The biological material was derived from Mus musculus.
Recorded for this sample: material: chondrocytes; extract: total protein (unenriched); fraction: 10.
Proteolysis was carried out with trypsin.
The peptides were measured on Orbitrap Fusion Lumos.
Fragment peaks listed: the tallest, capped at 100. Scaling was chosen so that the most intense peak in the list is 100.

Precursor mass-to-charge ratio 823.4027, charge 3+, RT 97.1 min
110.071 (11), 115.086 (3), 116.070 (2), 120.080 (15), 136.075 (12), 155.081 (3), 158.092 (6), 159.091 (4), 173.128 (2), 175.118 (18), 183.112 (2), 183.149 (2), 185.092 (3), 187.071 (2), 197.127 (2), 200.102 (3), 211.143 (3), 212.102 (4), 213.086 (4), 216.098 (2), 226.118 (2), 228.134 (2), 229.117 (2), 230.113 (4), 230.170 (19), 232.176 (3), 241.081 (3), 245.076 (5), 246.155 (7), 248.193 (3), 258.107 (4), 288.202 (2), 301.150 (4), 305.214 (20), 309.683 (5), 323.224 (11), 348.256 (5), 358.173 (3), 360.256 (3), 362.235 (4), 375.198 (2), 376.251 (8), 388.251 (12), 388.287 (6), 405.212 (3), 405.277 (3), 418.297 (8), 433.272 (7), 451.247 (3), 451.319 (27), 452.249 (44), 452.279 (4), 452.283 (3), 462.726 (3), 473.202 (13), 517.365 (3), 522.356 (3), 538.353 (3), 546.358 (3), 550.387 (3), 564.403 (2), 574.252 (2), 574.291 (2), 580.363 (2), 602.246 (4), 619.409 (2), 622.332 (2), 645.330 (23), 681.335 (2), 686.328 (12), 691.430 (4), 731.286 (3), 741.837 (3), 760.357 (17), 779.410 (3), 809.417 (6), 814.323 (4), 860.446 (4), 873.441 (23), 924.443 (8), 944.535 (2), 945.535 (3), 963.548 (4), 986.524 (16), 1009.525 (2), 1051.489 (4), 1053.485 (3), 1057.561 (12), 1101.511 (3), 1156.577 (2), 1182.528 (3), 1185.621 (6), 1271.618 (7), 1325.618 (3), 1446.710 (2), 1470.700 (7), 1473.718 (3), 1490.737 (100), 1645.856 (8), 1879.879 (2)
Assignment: [TMTpro]-M[Oxidation]PPYDEETQAIIDAAQEAR
Posterior probability: 99%
Not ruled out: none
Precursor mass error: +0.0 ppm; Share of listed intensity explained: 38%; From protein: Glucosidase 2 subunit beta (Prkcsh, O08795); Protein's organism: Mus musculus; Residues whose order the peaks leave open: P2-Y4, A15-Q16
Fragment assignments: 175.118 = y1; 246.155 = y2; 375.198 = y3; 574.291 = y5; 645.330 = y6; 760.357 = y7; 873.441 = y8; 986.524 = y9; 1057.561 = y10; 1185.621 = y11; 452.249 = b1; 809.417 = b4; 924.443 = b5; 1053.485 = b6; 1182.528 = b7; 158.092 = y1-NH3; 358.173 = y3-NH3; 860.446 = b5-CH4SO; 258.107 = int DAA; 301.150 = int TQA; 473.202 = int PPYD; 602.246 = int PPYDE; 731.286 = int PPYDEE; 136.075 = Y immonium; 305.214 = cleaved tag